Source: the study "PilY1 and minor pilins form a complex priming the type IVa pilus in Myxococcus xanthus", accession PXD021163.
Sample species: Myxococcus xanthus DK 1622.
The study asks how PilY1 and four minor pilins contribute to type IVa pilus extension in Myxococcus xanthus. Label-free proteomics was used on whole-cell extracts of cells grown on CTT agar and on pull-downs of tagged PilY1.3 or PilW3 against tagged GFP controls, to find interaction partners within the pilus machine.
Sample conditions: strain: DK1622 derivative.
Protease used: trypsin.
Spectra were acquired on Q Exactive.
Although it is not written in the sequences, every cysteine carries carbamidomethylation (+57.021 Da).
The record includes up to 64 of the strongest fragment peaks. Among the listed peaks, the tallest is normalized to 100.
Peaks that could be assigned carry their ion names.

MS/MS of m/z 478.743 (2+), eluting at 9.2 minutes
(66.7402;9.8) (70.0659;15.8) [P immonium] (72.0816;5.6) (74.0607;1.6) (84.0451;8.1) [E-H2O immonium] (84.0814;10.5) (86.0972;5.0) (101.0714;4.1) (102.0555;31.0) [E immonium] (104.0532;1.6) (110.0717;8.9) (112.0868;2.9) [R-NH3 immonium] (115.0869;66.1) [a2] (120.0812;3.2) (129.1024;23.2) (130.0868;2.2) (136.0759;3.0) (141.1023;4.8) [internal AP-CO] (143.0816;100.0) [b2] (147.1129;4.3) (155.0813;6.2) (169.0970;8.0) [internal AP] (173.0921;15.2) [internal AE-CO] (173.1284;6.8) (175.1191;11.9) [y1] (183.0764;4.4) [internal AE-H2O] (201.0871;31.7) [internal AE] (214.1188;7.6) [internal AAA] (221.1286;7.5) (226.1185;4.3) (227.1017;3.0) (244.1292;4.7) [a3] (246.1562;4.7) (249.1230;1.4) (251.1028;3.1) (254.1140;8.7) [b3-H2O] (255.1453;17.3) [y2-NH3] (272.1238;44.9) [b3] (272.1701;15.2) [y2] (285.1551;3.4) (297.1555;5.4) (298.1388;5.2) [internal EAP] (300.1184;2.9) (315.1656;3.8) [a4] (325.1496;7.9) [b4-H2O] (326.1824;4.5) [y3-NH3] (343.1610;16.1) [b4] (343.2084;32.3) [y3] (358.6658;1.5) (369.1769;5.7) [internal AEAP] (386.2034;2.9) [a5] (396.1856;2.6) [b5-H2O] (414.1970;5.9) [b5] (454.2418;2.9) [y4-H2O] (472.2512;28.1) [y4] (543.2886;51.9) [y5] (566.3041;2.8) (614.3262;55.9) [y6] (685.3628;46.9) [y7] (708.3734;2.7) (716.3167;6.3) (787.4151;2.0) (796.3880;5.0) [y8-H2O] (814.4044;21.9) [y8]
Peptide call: AAEAAAEAPR
Est. probability: 0.99
Other candidates: n/a
Share of listed intensity explained: 83% | Cleavages seen: 8 of 9 | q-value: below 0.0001 | From protein: Calcineurin-like phosphoesterase domain-containing protein (MXAN_6890, Q1CX68) | Order not fixed by the main ion series: none